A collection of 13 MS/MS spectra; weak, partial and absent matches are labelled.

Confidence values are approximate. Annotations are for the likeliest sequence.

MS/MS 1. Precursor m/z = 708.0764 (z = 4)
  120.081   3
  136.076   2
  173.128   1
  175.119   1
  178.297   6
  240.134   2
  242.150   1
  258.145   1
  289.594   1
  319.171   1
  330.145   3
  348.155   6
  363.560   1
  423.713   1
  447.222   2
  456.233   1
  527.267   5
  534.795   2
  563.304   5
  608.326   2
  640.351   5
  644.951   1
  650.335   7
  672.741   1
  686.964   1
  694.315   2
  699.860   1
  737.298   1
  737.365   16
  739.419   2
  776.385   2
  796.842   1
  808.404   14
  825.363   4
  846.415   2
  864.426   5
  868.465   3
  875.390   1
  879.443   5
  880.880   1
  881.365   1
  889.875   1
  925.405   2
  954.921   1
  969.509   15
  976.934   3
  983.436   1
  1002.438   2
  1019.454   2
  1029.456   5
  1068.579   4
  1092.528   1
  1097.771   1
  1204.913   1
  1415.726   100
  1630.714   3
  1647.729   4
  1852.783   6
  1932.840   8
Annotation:
563.30: y5
650.34: y6
737.37: y7
808.40: y8
879.44: y9
1852.78: y17
983.44: y18^2
258.15: b2
694.32: b5
864.43: b7
1092.53: b9
1647.73: b13
925.41: b15^2
240.13: b2-18
846.42: b7-18
423.71: b7-18^2
1630.71: b13-17
880.88: b14-18^2
881.37: b14-17^2
1932.84: b16-18
1002.44: b17-18^2
447.22: ALDF internal
120.08: imm(F)
136.08: imm(Y)
Potential peptides:
1. EKLC(+57.02)YVALDFEQEMATAASSSSLEK plus a sodium ion in place of a proton (+21.982 Da), site not determined - 0.90

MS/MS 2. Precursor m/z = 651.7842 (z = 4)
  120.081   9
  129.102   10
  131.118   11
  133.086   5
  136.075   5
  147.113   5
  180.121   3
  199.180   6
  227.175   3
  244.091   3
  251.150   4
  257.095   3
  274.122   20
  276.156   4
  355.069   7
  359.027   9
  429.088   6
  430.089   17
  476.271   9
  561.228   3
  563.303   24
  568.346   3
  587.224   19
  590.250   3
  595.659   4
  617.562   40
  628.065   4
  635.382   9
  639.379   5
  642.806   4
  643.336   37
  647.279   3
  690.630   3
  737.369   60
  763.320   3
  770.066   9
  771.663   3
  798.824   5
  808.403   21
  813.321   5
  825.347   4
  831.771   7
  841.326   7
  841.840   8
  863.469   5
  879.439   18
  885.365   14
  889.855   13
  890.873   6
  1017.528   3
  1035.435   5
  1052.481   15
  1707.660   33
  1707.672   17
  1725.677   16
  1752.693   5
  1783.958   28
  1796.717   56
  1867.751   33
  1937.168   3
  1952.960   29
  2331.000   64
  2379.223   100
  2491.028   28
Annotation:
147.11: y1
276.16: y2
476.27: y4
563.30: y5
737.37: y7
808.40: y8
879.44: y9
885.37: y16^2
2331.00: y21
2491.03: y22
274.12: b2
1725.68: b14
1796.72: b15
1867.75: b16
129.10: y1-18
1752.69: y16-17
1707.67: b14-18
647.28: precursor-18^4
430.09: DFE(+37.95) internal
120.08: imm(F)
136.08: imm(Y)
Potential peptides:
1. LC(+57.02)YVALDFEQEM(+15.99)ATAASSSSLEK plus a calcium ion in place of two protons (+37.947 Da), site not determined - 0.40
2. another sequence or form - 0.60

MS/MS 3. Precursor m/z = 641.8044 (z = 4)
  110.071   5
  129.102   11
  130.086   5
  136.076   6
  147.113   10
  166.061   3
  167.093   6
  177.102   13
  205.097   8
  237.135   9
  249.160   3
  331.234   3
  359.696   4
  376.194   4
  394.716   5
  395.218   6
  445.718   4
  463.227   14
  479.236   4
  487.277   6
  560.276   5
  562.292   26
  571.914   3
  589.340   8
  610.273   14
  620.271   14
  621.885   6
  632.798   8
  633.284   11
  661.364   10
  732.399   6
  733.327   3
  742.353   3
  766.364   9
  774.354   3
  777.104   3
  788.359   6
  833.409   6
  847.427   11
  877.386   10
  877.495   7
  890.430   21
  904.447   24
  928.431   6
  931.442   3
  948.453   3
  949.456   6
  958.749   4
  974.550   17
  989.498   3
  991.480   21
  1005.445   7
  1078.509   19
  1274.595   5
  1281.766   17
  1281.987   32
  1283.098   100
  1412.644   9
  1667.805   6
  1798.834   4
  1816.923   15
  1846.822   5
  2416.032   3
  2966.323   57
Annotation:
589.34: y5
359.70: y6^2
833.41: y7
890.43: y8
445.72: y8^2
989.50: y9
1667.81: y15
1798.83: y16
928.43: y17^2
479.24: b4
610.27: b5
766.36: b7
1412.64: b13
788.36: b14^2
1846.82: b17
167.09: a1
110.07: imm(H)
136.08: imm(Y)
Potential peptides:
1. (+57.02)-HQGVMVGMGQKDSYVGDEAQSKR - 0.55
2. H(+57.02)QGVMVGMGQKDSYVGDEAQSKR - 0.15
3. another sequence or form - 0.30
The peaks do not settle the modification site.

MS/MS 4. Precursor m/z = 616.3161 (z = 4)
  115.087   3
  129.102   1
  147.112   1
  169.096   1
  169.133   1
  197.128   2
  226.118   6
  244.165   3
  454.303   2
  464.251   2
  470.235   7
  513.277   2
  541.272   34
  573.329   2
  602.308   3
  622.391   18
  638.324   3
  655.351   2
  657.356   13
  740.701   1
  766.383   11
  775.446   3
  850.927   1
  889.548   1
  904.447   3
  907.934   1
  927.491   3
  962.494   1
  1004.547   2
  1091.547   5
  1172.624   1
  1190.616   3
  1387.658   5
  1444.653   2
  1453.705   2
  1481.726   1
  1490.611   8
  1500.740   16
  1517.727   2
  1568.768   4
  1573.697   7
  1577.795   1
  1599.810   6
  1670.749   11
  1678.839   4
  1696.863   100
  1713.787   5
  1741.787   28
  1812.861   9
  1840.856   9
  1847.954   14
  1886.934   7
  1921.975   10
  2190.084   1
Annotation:
147.11: y1
244.17: y2
454.30: y4
622.39: y6
889.55: y9
1387.66: y13
1500.74: y14
1599.81: y15
1696.86: y16
1921.98: y18
470.24: b4
541.27: b5
638.32: b6
766.38: b7
1444.65: b13
1573.70: b14
1670.75: b15
1741.79: b16
1840.86: b17
129.10: y1-18
1678.84: y16-18
904.45: y17-17^2
513.28: a5
1713.79: a16
1812.86: a17
169.10: AP internal
169.13: PV-28 internal
197.13: PV internal
226.12: PQ internal
Potential peptides:
1. RSPEAPQPVIAMEEPAVPAPLPK and a calcium ion in place of two protons (+37.947 Da), position not fixed by the fragments - 0.90
Taxon: Homo sapiens

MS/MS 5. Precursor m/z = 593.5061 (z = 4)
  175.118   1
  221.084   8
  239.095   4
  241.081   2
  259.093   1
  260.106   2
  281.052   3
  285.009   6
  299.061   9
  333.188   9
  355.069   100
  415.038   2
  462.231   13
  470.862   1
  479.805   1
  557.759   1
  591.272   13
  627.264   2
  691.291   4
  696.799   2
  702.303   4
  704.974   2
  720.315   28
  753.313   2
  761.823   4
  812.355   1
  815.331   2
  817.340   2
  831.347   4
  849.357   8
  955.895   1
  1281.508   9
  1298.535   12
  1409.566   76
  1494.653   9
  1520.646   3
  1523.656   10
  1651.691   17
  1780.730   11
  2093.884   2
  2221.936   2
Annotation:
175.12: y1
333.19: y3
462.23: y4
591.27: y5
720.32: y6
849.36: y7
260.11: b2
1281.51: b10
1409.57: b11
1651.69: b13
1780.73: b14
702.30: y6-18
831.35: y7-18
2093.88: y17-18
2221.94: y18-18
241.08: EE-18 internal
259.09: EE internal
Potential peptides:
1. MQQNIQELEEQLEEEESAR and a calcium ion in place of two protons (+37.947 Da), position not fixed by the fragments - 0.90
Taxon: Homo sapiens

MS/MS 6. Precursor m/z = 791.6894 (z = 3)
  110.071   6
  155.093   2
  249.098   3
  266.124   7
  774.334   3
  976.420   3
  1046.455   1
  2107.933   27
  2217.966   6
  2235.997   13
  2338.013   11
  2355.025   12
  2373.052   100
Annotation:
976.42: y18^2
2107.93: y20
2236.00: y21
266.12: b2
2217.97: y21-18
249.10: b2-17
2373.05: precursor
110.07: imm(H)
Potential peptides:
1. HQGVMVGMGQKDSYVGDEAQSK, carrying a sodium ion in place of a proton (+21.982 Da) at an undetermined site - 0.40
2. another sequence or form - 0.60

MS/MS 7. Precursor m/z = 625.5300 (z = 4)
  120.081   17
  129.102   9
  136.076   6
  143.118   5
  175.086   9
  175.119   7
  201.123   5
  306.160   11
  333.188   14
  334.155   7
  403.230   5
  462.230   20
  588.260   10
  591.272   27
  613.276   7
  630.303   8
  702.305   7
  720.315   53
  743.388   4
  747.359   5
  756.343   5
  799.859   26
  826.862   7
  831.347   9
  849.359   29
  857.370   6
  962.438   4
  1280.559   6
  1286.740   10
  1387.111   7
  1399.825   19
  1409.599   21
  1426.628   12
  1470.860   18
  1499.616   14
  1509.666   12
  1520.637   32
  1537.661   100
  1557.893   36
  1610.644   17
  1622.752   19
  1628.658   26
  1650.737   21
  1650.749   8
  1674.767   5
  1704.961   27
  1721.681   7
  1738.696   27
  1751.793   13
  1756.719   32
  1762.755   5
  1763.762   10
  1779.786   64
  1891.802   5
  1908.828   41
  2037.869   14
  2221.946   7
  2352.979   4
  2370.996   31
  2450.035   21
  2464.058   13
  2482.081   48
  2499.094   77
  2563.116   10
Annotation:
175.12: y1
333.19: y3
462.23: y4
591.27: y5
720.32: y6
849.36: y7
962.44: y8
1499.62: y12
1628.66: y13
1756.72: y14
2371.00: y19
630.30: b5
743.39: b6
1409.60: b11
1537.66: b12
1650.75: b13
1779.79: b14
1908.83: b15
2037.87: b16
702.31: y6-18
831.35: y7-18
1610.64: y13-18
1738.70: y14-18
2221.95: y18-18
2352.98: y19-18
613.28: b5-17
1520.64: b12-17
1762.76: b14-17
1891.80: b15-17
1509.67: a12
1622.75: a13
1751.79: a14
2499.09: precursor
Potential peptides:
1. KMQQNIQELEEQLEEEESAR, carrying a calcium ion in place of two protons (+37.947 Da) at an undetermined site - 0.90
Taxon: Homo sapiens

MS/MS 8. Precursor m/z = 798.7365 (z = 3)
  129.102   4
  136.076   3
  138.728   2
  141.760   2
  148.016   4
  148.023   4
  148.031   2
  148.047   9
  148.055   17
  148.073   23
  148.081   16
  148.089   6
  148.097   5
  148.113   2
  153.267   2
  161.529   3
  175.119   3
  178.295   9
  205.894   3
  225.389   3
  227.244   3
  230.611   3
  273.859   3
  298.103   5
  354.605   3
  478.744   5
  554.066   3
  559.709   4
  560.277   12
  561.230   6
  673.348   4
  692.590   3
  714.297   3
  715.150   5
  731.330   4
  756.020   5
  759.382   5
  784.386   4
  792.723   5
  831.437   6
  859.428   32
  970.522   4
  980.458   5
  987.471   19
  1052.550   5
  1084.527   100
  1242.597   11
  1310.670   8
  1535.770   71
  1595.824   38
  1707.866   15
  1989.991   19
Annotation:
175.12: y1
987.47: y9
1084.53: y10
1242.60: y12
1535.77: y15
673.35: b6
859.43: b7
478.74: b8^2
1310.67: b12
759.38: y15-18^2
831.44: a7
792.72: precursor-18^3
Potential peptides:
1. KISSE(+57.02)AWPPVGTPPSSESEPVR - 0.20
2. (+57.02)-KISSEAWPPVGTPPSSESEPVR - 0.10
3. K(+57.02)ISSEAWPPVGTPPSSESEPVR - 0.05
4. another sequence or form - 0.65
The peaks do not settle the modification site.

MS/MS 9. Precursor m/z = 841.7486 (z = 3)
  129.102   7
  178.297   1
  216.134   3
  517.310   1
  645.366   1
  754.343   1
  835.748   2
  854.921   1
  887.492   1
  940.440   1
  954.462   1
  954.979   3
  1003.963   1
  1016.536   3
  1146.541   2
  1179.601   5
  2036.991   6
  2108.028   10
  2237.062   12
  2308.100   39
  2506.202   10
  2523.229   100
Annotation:
517.31: y5
645.37: y6
887.49: y8
1016.54: y9
1179.60: y10
2036.99: y17
2108.03: y18
2237.06: y19
2308.10: y20
216.13: b2
754.34: b13^2
1003.96: b17^2
1146.54: b20^2
835.75: precursor-18^3
2523.23: precursor
Potential peptides:
1. SKAEAESLYQSKYEELQITAGR + a sodium ion in place of a proton (+21.982 Da) (site open) - 0.40
2. another sequence or form - 0.60

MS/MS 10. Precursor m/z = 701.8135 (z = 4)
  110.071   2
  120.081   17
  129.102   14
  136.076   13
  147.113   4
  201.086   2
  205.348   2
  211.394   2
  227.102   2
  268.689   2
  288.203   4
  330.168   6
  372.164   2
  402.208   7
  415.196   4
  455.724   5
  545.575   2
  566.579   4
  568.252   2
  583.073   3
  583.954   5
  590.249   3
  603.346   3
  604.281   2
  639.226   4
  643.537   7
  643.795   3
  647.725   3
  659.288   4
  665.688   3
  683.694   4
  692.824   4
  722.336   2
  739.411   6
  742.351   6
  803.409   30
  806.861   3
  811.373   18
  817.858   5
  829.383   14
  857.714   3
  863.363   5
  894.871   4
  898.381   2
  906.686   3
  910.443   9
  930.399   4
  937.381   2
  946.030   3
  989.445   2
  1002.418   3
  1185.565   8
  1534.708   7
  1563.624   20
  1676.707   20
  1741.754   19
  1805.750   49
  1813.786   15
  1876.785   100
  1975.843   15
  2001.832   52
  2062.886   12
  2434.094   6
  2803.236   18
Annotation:
147.11: y1
803.41: y7
402.21: y7^2
1563.62: y13
1676.71: y14
1805.75: y15
1876.79: y16
1975.84: y17
2062.89: y18
372.16: b3
742.35: b6
829.38: b7
415.20: b7^2
2001.83: b17
129.10: y1-18
739.41: y7-64
1741.75: y15-64
894.87: y15-17^2
811.37: b7-18
910.44: b8-18
455.72: b8-18^2
201.09: AE internal
110.07: imm(H)
120.08: imm(F)
136.08: imm(Y)
Potential peptides:
1. AYHEQLSVAEITNAC(+57.02)FEPANQM(+15.99)VK + a calcium ion in place of two protons (+37.947 Da) (site open) - 0.40
2. another sequence or form - 0.60

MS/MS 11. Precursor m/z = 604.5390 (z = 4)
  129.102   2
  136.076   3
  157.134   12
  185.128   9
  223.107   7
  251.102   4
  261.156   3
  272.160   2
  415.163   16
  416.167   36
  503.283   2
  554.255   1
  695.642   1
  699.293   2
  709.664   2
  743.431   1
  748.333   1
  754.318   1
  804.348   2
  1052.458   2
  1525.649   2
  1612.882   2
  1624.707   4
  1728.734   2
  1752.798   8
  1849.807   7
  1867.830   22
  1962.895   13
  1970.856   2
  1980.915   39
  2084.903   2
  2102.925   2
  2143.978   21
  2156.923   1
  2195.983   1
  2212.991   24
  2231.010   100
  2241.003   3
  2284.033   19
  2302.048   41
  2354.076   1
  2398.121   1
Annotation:
261.16: y2
503.28: y4
699.29: y12^2
1525.65: y13
1624.71: y14
1752.80: y15
1867.83: y16
1980.92: y17
2143.98: y18
2231.01: y19
2302.05: y20
185.13: b2
272.16: b3
129.10: y1-18
754.32: y13-18^2
804.35: y14-17^2
1849.81: y16-18
1962.90: y17-18
2212.99: y19-18
2284.03: y20-18
157.13: a2
223.11: SY-28 internal
251.10: SY internal
136.08: imm(Y)
Potential peptides:
1. LASYLDKVQALEEANNDLENK with a calcium ion in place of two protons (+37.947 Da); the site is not settled - 0.90
Taxon: Homo sapiens

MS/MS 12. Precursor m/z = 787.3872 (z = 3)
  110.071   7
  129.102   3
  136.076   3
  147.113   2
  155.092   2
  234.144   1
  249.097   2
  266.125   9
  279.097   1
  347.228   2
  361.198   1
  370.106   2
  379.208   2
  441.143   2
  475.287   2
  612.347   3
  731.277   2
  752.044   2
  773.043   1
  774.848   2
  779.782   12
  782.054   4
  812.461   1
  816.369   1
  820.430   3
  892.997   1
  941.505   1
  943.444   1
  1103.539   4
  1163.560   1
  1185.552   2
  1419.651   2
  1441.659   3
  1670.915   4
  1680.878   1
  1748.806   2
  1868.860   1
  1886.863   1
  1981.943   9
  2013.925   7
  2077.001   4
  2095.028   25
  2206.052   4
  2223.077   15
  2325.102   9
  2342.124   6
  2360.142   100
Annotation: none
Potential peptides: not identified

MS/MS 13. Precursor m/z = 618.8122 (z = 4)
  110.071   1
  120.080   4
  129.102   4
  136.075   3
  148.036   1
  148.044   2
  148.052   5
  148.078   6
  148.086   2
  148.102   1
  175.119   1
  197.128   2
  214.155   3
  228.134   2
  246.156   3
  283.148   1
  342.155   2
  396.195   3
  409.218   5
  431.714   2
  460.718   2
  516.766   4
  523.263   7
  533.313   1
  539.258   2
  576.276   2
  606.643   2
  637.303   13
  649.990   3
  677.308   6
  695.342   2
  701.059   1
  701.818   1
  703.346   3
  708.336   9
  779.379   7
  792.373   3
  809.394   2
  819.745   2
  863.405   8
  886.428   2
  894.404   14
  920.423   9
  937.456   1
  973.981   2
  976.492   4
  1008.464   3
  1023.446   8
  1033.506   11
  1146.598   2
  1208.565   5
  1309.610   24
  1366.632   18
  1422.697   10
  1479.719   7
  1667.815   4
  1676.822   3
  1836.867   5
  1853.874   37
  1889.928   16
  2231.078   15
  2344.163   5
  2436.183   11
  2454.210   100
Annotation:
175.12: y1
246.16: y2
409.22: y3
523.26: y4
637.30: y5
708.34: y6
779.38: y7
894.40: y8
1023.45: y9
576.28: y10^2
1208.57: y11
1309.61: y12
1422.70: y13
1889.93: y17
695.34: y18^3
2231.08: y19
2344.16: y20
809.39: b6
937.46: b7
283.15: b4-18^2
792.37: b6-17
396.20: b6-18^2
920.42: b7-17
460.72: b7-17^2
1033.51: b8-17
516.77: b8-18^2
1146.60: b9-17
1676.82: b14-17
214.16: a2
342.16: FH(+57.02) internal
110.07: imm(H)
120.08: imm(F)
136.08: imm(Y)
Potential peptides:
1. QLFH(+57.02)PEQLITGKEDAANNYAR - 0.30
2. QLFHPE(+57.02)QLITGKEDAANNYAR - 0.25
3. (+57.02)-QLFHPEQLITGKEDAANNYAR - 0.15
4. another sequence or form - 0.30
The peaks do not settle the modification site.

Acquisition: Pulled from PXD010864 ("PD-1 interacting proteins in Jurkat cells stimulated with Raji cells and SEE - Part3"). The origin of the sample is Homo sapiens. Proteolytic enzyme: trypsin. MS used: Orbitrap Fusion Lumos. Peaks come from MaxQuant's processed lists, in which most multiply charged fragments are given as 1+.